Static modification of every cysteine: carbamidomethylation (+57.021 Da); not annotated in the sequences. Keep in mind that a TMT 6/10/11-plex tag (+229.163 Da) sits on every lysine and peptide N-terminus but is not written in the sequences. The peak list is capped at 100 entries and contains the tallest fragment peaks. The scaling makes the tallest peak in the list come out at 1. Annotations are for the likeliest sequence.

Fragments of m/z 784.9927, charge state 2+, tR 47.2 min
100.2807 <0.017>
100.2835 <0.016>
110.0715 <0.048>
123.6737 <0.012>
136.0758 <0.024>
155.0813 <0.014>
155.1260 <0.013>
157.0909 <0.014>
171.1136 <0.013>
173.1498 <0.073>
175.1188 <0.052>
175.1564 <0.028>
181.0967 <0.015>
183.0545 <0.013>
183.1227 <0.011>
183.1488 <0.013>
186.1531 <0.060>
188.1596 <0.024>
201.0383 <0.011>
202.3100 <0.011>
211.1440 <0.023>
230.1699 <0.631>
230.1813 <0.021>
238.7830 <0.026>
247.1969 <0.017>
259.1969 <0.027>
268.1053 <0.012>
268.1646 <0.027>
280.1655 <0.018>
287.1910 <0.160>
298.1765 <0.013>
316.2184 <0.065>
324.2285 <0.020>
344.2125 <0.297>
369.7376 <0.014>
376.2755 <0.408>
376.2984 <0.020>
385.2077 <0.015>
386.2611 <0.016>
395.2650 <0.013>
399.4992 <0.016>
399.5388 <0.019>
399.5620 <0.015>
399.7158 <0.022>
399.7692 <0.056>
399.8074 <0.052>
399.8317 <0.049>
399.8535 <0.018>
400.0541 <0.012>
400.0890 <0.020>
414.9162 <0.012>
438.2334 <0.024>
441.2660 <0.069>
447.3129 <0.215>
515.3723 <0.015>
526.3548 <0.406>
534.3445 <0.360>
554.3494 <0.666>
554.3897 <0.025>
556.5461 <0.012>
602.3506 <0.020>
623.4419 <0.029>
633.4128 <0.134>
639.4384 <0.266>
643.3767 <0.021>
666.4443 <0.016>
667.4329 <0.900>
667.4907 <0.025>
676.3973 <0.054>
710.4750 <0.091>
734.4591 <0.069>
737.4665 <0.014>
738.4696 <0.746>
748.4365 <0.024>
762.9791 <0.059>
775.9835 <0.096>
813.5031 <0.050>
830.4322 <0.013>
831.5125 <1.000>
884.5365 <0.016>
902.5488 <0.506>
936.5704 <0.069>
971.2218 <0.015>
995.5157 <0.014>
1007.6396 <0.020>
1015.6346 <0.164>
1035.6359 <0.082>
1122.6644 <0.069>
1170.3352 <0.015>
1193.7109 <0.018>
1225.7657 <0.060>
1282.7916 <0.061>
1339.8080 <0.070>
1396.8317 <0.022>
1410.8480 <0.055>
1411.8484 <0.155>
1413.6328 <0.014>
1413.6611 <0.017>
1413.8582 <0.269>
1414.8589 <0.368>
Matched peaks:
  376.2755 y1+ +K
  447.3129 y2+ +A
  534.3445 y3+ +S
  633.4128 y4+ +V
  734.4591 y5+ +T
  831.5125 y6+ +P
  902.5488 y7+ +A
  1015.6346 y8+ +L
  1225.7657 y10+ +PL
  1282.7916 y11+ +G
  287.1910 b1+ +G
  344.2125 b2+ +G
  441.2660 b3+ +P
  554.3494 b4+ +L
  667.4329 b5+ +L
  738.4696 b6+ +A
  936.5704 b8+ +PT
  1035.6359 b9+ +V
  1122.6644 b10+ +S
  1193.7109 b11+ +A
  813.5031 y6-H2O+
  884.5365 y7-H2O+
  259.1969 a1+
  316.2184 a2+
  526.3548 a4+
  639.4384 a5+
  710.4750 a6+
  1007.6396 a9+
  775.9835 precursor-H2O++
  155.0813 int GP
  183.1488 int PL-CO
  211.1440 int PL
  268.1646 int GPL
  280.1655 int PTV-H2O
  298.1765 int PTV
  324.2285 int PLL
  385.2077 int PTVS
  395.2650 int PLLA
  230.1699 tag ion
Proposed sequence: GGPLLAPTVSAK [99%]
Modifications: only the fixed ones | Chemical formula: C66[13C]8H127N15[15N]2O19 | Monoisotopic mass: 1567.9703 Da | Cleavages seen: 11 of 11 | From protein: Probable ATP-dependent RNA helicase DDX46 (Ddx46, Q62780) | Observed mass: 1567.971 Da | Order taken from the database: none

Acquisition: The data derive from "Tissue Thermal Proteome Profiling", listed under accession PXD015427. Sample origin: Rattus norvegicus. The digest was prepared with trypsin. Spectra were acquired by HCD fragmentation; the instrument was Q Exactive.